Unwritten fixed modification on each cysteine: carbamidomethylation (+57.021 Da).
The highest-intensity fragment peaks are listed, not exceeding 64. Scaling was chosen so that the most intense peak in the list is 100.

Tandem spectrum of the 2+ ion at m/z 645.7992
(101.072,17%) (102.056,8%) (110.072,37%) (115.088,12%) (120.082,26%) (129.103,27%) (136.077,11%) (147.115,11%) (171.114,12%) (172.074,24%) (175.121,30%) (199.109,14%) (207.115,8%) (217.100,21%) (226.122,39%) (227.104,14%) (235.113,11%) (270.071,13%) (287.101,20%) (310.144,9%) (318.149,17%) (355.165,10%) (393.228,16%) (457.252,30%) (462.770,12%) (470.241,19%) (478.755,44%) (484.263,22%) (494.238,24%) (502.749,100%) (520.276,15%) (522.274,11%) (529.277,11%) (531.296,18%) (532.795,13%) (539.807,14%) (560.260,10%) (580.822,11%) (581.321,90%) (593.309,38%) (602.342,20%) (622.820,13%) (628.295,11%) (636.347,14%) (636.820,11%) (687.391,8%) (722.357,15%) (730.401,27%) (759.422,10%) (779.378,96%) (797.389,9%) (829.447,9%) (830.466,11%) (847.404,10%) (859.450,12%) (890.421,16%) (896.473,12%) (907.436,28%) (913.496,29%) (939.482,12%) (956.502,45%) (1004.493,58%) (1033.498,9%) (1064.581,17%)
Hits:
  GNDPQGEAEFAR (99%)
Modifications: none; Chemical formula: C53H79N17O21; Precursor error: +15.6 ppm; Share of listed intensity explained: 38%; Bond coverage: 9 of 11; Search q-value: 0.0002; Source protein: Alpha-actinin-1 (ACTN1, P12814); Residues: 783-794; Order not fixed by the main ion series: G1-N2, F10-A11
Fragment annotation:
101.072,imm. Q
102.056,imm. E
120.082,imm. F
172.074,b2
175.121,y1
270.071,b3-NH3
287.101,b3
393.228,y3
494.238,y9-NH3(2+)
502.749,y9(2+)
522.274,y4
560.260,y10(2+)
593.309,y5
722.357,y6
779.378,y7
907.436,y8
1004.493,y9

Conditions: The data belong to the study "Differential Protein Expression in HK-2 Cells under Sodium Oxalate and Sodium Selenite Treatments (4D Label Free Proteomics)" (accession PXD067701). Sampled organism(s): Homo sapiens. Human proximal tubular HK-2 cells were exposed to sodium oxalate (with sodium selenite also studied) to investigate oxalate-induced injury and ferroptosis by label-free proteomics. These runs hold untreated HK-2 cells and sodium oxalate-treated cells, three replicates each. The sample: strain: HK-2; material: cells. Proteolytic enzyme: trypsin. Fragmentation: HCD; instrument: Q Exactive.